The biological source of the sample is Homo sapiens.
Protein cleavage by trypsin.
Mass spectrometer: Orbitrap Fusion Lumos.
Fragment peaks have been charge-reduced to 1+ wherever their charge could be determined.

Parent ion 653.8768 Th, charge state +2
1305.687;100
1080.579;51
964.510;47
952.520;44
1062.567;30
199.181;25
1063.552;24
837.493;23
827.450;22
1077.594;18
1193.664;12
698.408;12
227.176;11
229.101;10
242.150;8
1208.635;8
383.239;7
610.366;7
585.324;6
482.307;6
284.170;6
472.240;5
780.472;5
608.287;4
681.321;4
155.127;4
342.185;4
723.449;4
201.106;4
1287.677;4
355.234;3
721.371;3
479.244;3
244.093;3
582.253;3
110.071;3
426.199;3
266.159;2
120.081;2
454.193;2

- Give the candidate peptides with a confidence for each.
  ILQDGGLQVVEK[Label:13C(6)15N(2)], near certain

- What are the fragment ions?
    155.127 y(1)
  284.170 y(2)
  383.239 y(3)
  482.307 y(4)
  610.366 y(5)
  723.449 y(6)
  780.472 y(7)
  837.493 y(8)
  952.520 y(9)
  1080.579 y(10)
  1193.664 y(11)
  227.176 b(2)
  355.234 b(3)
  266.159 y(2)-H2O
  1062.567 y(10)-H2O
  1063.552 y(10)-NH3
  199.181 a(2)
  242.150 internal-LQ
  244.093 internal-QD

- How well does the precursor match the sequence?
  Using the theoretical m/z of 653.8765, one obtains an error of +0.5 ppm.

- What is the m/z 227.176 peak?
  Ion: b(2). m/z: 227.176. Corresponds to the first 2 residues (IL), charge 1+.